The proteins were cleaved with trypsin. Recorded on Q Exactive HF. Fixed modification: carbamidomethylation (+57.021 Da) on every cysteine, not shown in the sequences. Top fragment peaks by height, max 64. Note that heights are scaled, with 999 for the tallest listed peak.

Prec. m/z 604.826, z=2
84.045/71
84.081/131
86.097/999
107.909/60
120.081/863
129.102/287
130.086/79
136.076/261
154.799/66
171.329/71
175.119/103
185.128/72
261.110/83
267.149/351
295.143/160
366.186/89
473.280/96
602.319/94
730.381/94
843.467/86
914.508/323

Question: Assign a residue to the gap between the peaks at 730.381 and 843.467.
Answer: The gap comes to 113.086. The residue that fits is leucine or isoleucine (L/I), residue mass 113.084.

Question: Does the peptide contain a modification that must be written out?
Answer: Modifications to report: none.

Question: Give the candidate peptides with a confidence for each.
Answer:
1) FFALQELANR: 99%

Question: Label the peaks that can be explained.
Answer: 84.045 is imm E-H2O, 86.097 is imm L/I, 120.081 is imm F, 175.119 is y1, 185.128 is int AL, 267.149 is a2, 295.143 is b2, 366.186 is b3, 473.280 is y4, 602.319 is y5, 730.381 is y6, 843.467 is y7, 914.508 is y8

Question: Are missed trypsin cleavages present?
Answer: Missed sites: 0.

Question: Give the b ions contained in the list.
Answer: b2 and b3.

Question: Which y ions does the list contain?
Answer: y1, y4, y5, y6, y7 and y8.

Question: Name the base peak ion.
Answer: The ion imm L/I accounts for m/z 86.097: the immonium ion of leucine or isoleucine.